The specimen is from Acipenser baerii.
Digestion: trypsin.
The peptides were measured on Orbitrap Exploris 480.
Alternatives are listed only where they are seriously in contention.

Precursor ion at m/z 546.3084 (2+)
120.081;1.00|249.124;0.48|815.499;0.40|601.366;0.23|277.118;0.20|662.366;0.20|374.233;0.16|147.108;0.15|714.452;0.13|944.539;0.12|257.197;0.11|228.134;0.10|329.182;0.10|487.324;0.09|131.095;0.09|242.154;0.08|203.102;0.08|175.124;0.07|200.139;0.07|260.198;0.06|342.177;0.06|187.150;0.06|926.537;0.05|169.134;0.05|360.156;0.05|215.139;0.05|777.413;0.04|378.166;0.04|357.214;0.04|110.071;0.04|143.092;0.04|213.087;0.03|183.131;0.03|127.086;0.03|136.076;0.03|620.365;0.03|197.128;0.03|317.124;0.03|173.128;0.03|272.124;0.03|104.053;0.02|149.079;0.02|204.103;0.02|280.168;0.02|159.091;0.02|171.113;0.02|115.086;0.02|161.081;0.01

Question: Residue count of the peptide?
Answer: It has 9 residues.

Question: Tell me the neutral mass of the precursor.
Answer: 1090.602 Da, where the mass equals 2 times (m/z − 1.00728).

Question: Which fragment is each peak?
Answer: y2 +LK 260.198, y4 +IN 487.324, y5 +N 601.366, y6 +I 714.452, y7 +T 815.499, y8 +E 944.539, b2 +FE 277.118, b3 +T 378.166, y3-NH3 357.214, y8-H2O 926.537, b3-H2O 360.156, a2 249.124, TI-H2O internal 197.128, IN-CO internal 200.139, TI internal 215.139, IN internal 228.134, TIN internal 329.182, NIN internal 342.177, immonium F 120.081

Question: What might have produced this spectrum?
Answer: {"FETININLK": "high"}

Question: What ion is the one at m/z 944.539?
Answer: m/z 944.539 is labelled y8, which refers to the last 8 residues (ETININLK), charge 1+.

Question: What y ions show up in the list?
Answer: y2, y4, y5, y6, y7 and y8.